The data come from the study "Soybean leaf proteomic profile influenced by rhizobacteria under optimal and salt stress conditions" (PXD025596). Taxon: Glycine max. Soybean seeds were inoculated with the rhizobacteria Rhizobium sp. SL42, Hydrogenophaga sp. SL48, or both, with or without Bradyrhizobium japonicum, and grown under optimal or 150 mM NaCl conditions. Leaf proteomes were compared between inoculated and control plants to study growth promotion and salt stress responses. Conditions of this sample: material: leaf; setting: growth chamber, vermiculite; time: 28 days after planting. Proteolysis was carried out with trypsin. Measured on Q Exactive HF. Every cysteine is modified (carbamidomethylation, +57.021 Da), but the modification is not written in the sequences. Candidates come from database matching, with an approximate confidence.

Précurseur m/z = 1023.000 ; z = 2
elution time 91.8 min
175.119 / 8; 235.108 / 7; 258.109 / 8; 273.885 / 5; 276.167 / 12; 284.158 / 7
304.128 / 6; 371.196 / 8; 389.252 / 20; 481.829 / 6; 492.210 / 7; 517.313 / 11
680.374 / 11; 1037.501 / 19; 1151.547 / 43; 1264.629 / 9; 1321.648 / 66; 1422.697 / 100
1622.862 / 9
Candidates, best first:
- FSSTSITGLNNNEYQITR [high, 99%]
Molecular formula: C87H137N25O32; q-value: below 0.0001; Measured neutral mass: 2043.985 Da
Interpreted peaks:
mz,ion
175.119,y1+
235.108,b2+
276.167,y2+
304.128,b3-H2O+
389.252,y3+
492.210,b5-H2O+
517.313,y4+
680.374,y5+
1037.501,y8+
1151.547,y9+
1264.629,y10+
1321.648,y11+
1422.697,y12+